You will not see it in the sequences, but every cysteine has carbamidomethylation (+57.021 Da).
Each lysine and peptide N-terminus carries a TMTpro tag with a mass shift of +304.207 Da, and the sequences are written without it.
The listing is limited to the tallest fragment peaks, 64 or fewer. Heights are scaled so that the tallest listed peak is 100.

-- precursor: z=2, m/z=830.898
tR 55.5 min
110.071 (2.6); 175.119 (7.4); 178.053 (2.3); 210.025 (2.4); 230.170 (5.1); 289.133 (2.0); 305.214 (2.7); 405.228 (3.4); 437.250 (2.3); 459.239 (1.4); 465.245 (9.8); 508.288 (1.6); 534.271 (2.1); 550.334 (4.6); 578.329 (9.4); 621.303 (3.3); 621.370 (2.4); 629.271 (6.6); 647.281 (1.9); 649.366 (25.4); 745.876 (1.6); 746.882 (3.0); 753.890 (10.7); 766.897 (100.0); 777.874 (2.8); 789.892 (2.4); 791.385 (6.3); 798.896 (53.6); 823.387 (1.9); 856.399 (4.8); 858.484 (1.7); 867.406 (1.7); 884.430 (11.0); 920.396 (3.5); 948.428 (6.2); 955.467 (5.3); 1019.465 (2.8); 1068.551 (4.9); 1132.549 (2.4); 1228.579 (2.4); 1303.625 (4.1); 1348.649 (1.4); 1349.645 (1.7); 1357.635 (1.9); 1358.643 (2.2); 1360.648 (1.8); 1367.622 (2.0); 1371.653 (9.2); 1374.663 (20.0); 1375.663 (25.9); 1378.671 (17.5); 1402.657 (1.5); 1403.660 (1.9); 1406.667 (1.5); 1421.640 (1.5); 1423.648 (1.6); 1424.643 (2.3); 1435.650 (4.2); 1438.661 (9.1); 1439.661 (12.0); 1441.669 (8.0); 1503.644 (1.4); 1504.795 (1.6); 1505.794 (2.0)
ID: CLAPM[Oxidation]M[Oxidation]SEVMR
Certainty: almost certain
PTMs: oxidation on M5 and oxidation on M6
Chemical formula: C61[13C]7H118N16[15N]2O21S4
Matched intensity: 30%
Protein match: Trifunctional enzyme subunit alpha, mitochondrial (Hadha, Q8BMS1)
Protein positions: 550-560
Observed mass: 1659.781 Da
Order not shown by the fragments: P4-M6, V9-M10
Ions assigned:
| m/z | ion |
|---|---|
| 798.90 | prec-CH4SO^2+ |
| 649.37 | b3 |
| 465.25 | b1 |
| 578.33 | b2 |
| 175.12 | y1 |
| 948.43 | y8-CH4SO |
| 550.33 | a2 |
| 405.23 | y3 |
| 621.30 | y5 |
| 1019.47 | y9-CH4SO |
| 305.21 | tag ion |
| 621.37 | a3 |
| 1132.55 | y10-CH4SO |
| 437.25 | a1 |
| 534.27 | y4 |
| 289.13 | y2-NH3 |

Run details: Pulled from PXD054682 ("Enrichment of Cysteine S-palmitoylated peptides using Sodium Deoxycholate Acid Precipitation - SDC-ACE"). Species in the dataset: Acyrthosiphon pisum and Mus musculus. The sample: material: tissue membrane protein fraction (pooled TMT mix of six tissues); tmt channels: kidney, heart, brain, liver, brown adipose tissue, white adipose tissue (2 replicates each), tissue mixture; extract: SDC-ACE enriched de-palmitoylated peptides; method: TMTpro labelling, high pH RP fractionation, Orbitrap Exploris 480, HCD; fraction: high pH fraction 04. Cleaved with trypsin. Fragmentation type: HCD.